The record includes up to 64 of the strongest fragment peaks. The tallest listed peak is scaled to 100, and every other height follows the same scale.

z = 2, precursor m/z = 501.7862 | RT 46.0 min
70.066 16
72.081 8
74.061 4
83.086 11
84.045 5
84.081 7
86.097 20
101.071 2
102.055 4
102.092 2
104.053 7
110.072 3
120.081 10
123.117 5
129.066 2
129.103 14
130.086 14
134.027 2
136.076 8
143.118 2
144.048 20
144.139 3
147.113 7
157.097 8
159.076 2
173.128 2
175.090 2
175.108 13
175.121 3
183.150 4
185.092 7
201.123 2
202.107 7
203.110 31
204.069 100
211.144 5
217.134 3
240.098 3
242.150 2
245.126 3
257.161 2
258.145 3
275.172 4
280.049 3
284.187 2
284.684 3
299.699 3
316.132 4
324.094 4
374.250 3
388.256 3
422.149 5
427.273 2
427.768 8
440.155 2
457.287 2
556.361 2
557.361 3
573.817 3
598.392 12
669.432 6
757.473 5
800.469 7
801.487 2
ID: TTMAPLLQK
Probability: 99%
Formula: C44H79N11O13S; Intensity explained: 34%; Bonds covered: 6 of 8; From protein: H(+)-transporting two-sector ATPase (Esi_0165_0035, D8LGA9); Protein positions: 575-583; Taxon: Ectocarpus siliculosus; Measured neutral mass: 1001.558 Da; Residues the ladder does not order: P5-L6
Explained peaks:
mz,ion
70.066,immonium P
74.061,a1
84.045,immonium Q-NH3
84.081,immonium K-NH3
86.097,immonium L/I
101.071,immonium Q
104.053,immonium M
129.103,y1-H2O
130.086,y1-NH3
147.113,y1
175.108,a2
185.092,b2-H2O
257.161,y2-H2O
258.145,y2-NH3
275.172,y2
299.699,y5^2+
316.132,b3-H2O
388.256,y3
598.392,y5
669.432,y6
800.469,y7

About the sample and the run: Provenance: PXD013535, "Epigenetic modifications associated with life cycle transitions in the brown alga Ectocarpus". Derived from Ectocarpus siliculosus. Recorded for this sample: strain: Ec32; material: histones from isolated nuclei; extract: acid-extracted histones, SDS-PAGE gel band, protease digest. Proteins were subjected to digestion with trypsin. Spectra from Q Exactive HF-X, fragmentation method HCD.